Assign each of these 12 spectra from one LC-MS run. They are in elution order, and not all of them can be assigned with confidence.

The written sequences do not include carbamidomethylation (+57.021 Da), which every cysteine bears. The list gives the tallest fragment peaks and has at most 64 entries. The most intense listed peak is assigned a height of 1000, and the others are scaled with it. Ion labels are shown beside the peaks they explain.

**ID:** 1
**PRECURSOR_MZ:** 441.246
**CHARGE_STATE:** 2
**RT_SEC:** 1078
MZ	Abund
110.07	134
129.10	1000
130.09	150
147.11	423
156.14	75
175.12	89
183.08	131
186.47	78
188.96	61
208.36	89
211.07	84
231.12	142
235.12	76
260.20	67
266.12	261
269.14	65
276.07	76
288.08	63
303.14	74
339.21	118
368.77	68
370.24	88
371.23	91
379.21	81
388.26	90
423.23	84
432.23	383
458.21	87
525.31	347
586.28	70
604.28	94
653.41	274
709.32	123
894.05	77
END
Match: not identified

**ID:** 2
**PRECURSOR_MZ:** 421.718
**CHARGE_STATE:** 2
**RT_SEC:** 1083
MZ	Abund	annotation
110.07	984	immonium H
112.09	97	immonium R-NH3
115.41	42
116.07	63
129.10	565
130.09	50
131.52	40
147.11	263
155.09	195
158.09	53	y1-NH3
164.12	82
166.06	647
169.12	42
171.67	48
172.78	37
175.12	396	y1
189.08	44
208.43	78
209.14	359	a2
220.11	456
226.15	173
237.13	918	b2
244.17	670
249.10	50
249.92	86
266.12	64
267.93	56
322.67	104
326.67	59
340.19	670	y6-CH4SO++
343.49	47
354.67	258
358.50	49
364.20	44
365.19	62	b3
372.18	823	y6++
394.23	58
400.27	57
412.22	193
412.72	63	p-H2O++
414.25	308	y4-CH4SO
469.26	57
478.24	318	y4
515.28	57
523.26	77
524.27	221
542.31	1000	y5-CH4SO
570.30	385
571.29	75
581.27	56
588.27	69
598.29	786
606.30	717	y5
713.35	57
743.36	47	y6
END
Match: VHQGM[+15.9949]VR
Chance of being right: 55%
Not ruled out: another sequence or form [45%]

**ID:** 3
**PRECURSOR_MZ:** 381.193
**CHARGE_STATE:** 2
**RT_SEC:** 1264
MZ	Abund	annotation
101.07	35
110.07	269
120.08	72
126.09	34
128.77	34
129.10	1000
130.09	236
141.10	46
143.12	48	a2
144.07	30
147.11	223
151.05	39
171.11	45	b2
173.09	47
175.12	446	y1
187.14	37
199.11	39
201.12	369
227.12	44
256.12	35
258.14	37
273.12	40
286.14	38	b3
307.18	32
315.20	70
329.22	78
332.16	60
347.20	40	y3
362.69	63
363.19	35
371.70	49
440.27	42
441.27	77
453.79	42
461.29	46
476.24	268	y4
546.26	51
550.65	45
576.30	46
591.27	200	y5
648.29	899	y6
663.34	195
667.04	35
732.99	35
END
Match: IGDETAR
Chance of being right: 99%

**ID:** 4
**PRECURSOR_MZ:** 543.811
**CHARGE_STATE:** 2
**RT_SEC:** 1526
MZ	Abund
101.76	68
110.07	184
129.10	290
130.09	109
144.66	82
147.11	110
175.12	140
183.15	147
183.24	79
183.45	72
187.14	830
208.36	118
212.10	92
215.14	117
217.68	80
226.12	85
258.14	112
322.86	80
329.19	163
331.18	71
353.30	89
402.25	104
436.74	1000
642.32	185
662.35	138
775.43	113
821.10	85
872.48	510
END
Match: no reliable match

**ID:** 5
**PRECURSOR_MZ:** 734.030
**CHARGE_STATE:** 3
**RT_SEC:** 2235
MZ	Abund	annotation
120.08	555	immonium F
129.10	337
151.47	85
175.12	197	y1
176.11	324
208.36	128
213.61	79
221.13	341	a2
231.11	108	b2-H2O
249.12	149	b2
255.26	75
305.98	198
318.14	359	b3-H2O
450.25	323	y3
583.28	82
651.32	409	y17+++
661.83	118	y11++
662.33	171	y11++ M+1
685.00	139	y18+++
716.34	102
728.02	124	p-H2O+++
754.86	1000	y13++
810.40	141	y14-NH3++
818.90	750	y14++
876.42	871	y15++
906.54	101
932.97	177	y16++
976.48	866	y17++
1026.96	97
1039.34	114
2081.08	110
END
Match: FTSLDKGENGTLSREDFQR
Chance of being right: 90%

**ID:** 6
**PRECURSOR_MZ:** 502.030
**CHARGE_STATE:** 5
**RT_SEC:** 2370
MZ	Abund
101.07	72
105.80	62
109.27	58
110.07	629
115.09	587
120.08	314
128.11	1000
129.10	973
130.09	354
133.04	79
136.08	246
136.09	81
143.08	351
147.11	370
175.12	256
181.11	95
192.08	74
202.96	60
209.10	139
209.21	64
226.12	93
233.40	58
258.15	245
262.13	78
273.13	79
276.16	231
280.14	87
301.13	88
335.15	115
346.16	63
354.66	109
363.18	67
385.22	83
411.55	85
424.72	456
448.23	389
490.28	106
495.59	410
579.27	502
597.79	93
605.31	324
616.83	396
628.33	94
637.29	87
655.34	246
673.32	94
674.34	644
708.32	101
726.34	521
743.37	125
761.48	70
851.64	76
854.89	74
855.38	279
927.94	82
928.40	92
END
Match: no peptide assigned

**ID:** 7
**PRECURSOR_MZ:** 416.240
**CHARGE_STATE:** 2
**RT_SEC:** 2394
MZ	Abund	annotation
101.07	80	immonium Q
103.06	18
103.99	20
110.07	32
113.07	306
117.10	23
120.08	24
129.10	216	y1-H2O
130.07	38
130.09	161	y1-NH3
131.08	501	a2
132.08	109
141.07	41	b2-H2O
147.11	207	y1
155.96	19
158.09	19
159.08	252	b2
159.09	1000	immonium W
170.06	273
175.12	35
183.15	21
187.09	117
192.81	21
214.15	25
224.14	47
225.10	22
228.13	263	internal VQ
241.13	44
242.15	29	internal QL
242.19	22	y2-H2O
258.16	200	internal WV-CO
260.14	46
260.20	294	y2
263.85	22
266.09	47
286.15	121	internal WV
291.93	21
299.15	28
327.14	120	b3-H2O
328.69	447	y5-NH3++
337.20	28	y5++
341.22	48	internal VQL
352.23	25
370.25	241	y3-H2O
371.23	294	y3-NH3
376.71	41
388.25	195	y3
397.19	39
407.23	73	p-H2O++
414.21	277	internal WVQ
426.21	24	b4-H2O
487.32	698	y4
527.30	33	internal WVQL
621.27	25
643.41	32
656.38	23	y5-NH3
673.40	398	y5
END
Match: GTWVQLK
Chance of being right: 90%

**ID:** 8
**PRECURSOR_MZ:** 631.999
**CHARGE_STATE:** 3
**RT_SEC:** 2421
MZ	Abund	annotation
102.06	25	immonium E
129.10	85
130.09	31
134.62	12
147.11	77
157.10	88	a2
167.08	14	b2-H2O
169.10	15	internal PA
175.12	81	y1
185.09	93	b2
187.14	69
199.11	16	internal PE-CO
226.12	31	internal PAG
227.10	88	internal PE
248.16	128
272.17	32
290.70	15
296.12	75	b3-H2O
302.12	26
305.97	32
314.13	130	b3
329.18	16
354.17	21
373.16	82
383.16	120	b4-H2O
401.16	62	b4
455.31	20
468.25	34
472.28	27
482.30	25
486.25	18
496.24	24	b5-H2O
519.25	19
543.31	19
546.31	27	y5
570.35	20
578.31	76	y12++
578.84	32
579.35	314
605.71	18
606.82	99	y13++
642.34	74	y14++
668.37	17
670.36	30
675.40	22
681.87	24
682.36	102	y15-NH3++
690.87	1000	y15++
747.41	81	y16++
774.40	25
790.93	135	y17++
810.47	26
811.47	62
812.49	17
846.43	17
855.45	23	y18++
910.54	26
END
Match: SPESLPAGPGAAALEGGTRR
Chance of being right: 90%

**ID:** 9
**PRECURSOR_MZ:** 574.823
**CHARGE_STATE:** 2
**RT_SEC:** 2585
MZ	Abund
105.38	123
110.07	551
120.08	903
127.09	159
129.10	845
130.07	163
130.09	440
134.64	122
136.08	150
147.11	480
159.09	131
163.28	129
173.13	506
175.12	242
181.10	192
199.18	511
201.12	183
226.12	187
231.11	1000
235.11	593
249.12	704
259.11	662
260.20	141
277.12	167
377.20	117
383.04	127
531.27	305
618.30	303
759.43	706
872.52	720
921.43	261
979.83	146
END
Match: unidentified

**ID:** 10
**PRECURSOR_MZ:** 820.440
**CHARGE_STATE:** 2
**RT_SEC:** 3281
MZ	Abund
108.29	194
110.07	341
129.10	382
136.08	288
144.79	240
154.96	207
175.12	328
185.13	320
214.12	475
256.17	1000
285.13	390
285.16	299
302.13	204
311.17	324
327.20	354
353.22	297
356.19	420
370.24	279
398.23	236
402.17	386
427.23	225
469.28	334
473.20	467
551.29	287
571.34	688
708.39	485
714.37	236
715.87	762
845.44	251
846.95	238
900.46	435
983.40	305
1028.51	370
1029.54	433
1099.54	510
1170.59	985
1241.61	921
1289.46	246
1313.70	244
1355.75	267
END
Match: no confident match

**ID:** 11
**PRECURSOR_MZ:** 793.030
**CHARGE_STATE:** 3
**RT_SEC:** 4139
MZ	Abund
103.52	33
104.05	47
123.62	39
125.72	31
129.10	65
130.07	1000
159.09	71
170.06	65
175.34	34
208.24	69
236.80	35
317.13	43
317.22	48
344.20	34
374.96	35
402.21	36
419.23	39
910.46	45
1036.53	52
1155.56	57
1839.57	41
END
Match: unknown

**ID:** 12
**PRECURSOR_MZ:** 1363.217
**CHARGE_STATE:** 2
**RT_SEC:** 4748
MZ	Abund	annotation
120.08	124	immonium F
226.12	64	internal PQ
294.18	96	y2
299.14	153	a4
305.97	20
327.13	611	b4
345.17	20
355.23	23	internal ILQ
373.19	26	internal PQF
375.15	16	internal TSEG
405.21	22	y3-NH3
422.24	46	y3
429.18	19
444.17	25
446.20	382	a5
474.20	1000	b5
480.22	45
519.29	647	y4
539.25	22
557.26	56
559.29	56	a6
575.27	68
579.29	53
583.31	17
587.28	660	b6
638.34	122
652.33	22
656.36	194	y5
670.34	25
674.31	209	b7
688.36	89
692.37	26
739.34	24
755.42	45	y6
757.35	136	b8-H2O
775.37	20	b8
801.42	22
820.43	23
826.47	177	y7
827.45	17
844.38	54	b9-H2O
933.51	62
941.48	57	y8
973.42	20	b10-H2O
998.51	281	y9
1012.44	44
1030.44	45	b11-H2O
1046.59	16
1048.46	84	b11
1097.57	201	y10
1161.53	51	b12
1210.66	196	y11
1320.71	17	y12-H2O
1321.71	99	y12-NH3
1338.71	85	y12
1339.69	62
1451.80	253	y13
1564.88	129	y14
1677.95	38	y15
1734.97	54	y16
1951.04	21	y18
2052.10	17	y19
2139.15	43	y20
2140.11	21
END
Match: [-17.0265]-QSGAFLSTSEGLILQLVGDAVHPQFK
Chance of being right: 99%

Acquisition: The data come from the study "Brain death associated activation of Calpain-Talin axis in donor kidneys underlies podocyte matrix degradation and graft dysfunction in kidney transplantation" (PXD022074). The sample derives from Homo sapiens. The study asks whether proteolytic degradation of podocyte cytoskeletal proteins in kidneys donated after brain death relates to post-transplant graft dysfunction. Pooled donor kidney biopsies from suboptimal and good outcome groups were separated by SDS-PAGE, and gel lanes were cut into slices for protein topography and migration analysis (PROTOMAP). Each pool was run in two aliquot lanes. Sample conditions: run type: fraction series; material: kidney cortex biopsy, pooled; fraction: gel slice 20. Cleaved with trypsin. The mass spectrometer was Q Exactive HF.